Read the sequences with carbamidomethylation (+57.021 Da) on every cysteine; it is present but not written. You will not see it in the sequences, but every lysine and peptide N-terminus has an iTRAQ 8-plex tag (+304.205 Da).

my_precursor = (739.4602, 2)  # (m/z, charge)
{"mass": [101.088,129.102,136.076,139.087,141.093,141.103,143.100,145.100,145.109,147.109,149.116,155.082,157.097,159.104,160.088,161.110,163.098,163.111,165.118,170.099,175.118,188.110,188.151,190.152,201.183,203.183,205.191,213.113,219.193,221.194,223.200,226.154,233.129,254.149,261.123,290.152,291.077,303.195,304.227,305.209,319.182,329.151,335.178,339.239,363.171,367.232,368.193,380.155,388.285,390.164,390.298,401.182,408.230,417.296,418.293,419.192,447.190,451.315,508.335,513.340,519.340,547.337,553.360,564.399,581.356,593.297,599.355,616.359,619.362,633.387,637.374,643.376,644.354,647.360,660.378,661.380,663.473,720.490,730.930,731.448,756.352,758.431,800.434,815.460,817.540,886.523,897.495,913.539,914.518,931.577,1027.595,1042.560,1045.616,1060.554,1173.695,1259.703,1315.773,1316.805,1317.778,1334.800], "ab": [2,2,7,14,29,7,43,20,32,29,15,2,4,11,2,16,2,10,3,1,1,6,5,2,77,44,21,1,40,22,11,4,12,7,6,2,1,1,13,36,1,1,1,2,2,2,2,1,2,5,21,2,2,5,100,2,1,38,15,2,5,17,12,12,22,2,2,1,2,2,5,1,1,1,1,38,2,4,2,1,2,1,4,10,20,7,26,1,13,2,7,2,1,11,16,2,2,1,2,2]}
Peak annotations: int PGV (254.149); intact tag (305.209); int PGVI (367.232); int NPGV (368.193); a1 (390.298); b1 (418.293); y1 (451.315); a2 (519.340); b2 (547.337); y2 (564.399); a3 (633.387); b3-18 (643.376); b3-17 (644.354); b3 (661.380); y3 (663.473); y4 (720.490); b4 (758.431); b5 (815.460); y5 (817.540); a6 (886.523); b6-17 (897.495); b6 (914.518); y6 (931.577); b7 (1027.595)
What it could be: {"LENPGVIK": "confident, 99%"}
Elemental formula: C53[13C]14H116N16[15N]2O18
Error: -4.5 ppm
Matched intensity: 36%
Cleavages seen: 7 of 7
Observed mass: 1476.906 Da
Order not shown by the fragments: none

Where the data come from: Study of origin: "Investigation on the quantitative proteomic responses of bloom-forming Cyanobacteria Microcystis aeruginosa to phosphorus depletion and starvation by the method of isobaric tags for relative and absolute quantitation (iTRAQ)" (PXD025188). organism=Microcystis aeruginosa. The sample: strain: FACHB-905; material: cells; medium: BG-11 with varied phosphorus; time: 7 days; mixed conditions: phosphorus 5.4 mg/L (2 replicates), 0.054 mg/L (3 replicates), 0 mg/L (3 replicates); fraction: SCX fraction 7. Digestion protease: trypsin. Mass spectrometer: Q Exactive HF. Fragmentation method: HCD.